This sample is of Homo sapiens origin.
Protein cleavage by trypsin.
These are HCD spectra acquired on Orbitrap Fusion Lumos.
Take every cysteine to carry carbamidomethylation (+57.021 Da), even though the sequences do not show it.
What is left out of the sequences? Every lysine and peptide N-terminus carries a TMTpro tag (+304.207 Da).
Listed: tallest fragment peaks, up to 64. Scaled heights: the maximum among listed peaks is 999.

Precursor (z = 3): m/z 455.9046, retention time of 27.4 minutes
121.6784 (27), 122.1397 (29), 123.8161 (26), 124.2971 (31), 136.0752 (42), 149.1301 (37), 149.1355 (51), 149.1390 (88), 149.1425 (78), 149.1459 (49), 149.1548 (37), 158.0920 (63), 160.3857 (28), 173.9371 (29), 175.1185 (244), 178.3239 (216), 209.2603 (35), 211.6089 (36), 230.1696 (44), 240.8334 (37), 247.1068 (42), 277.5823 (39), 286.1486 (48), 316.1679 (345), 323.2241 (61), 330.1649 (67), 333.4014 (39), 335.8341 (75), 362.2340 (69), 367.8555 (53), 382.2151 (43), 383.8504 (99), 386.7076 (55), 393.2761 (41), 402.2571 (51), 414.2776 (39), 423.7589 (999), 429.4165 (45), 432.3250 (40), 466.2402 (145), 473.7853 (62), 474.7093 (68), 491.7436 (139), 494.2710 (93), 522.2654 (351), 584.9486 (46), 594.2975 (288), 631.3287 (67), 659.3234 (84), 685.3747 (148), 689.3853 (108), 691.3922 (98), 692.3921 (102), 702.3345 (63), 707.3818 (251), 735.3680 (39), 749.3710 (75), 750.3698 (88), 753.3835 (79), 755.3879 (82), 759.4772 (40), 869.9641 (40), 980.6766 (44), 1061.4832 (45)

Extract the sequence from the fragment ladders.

Neutral mass 1364.692 Da (precursor m/z 455.9046, 3+).

Stepping through the y ions from the C-terminus, beginning from water plus a proton (19.018):
y1 175.1185: +156.1007 = R
y3 466.2402: +291.1217 = a gap consistent with Q + Y
y4 594.2975: +128.0573 = Q
y5 707.3818: +113.0843 = L/I
The last y ion falls 658.32 short of MH+, which corresponds to unidentified residues

b ladder, starting at 1.007 for a proton, read from the N-terminus:
b1 362.2340: +361.2267 = G with the terminal +304.21
b2 522.2654: +160.0314 = C(+57.02)
b3 659.3234: +137.0580 = H

That gives GCHLQ[291.1217]R; these steps do not settle the rest. L stands for leucine or isoleucine, which have the same mass.

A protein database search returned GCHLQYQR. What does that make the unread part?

291.1217 = YQ (calculated 291.122)
Calculated mass 1364.694 Da; observed 1364.692 Da.

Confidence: confident, 99%
Annotated peaks: {"b2": 522.2654, "y4": 594.2975, "y5": 707.3818, "y1": 175.1185, "y3": 466.2402, "a2": 494.2710, "b3": 659.3234, "b1": 362.2340, "b3++": 330.1649, "a3": 631.3287, "y1-NH3": 158.0920, "b4++": 386.7076, "y2-NH3": 286.1486, "imm Y": 136.0752}